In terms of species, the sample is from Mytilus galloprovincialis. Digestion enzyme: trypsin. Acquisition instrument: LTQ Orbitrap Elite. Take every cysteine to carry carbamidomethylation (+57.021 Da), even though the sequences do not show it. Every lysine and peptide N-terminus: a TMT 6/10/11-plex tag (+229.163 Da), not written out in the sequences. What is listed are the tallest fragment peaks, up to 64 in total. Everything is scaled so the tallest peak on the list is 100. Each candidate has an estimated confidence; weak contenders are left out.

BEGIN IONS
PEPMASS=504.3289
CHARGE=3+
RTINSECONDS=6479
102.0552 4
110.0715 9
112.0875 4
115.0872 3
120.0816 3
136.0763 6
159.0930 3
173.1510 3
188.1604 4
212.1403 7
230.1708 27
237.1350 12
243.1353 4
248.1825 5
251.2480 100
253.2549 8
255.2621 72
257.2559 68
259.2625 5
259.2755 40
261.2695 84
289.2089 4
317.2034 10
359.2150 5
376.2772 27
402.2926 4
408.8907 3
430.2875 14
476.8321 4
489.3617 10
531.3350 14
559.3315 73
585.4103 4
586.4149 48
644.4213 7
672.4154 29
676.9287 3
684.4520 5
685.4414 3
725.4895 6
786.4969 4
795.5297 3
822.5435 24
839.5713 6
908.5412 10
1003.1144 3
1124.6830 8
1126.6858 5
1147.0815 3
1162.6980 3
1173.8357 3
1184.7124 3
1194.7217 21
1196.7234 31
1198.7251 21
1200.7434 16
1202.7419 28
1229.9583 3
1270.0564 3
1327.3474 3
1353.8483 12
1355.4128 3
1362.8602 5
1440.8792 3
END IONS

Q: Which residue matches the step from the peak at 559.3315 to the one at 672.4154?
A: Gap 113.0839: leucine or isoleucine (L/I), residue mass 113.0841.

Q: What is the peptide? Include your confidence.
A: SLEIPRPIK (very high)

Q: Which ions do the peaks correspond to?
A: 376.2772 y1; 489.3617 y2; 586.4149 y3; 839.5713 y5; 476.8321 y6^2; 317.2034 b1; 430.2875 b2; 559.3315 b3; 672.4154 b4; 725.4895 y4-NH3; 822.5435 y5-NH3; 908.5412 b6-NH3; 289.2089 a1; 402.2926 a2; 531.3350 a3; 644.4213 a4; 102.0552 Imm-E; 112.0875 Imm-R-NH3; 230.1708 whole tag

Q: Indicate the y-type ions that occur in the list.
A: y1, y2, y3, y5 and y6.

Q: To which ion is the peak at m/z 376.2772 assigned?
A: Identity of m/z 376.2772: y1 - the last residue (K), charge 1+.

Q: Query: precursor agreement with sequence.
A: Calculation gives m/z 504.3289, hence an error of 0.0 ppm.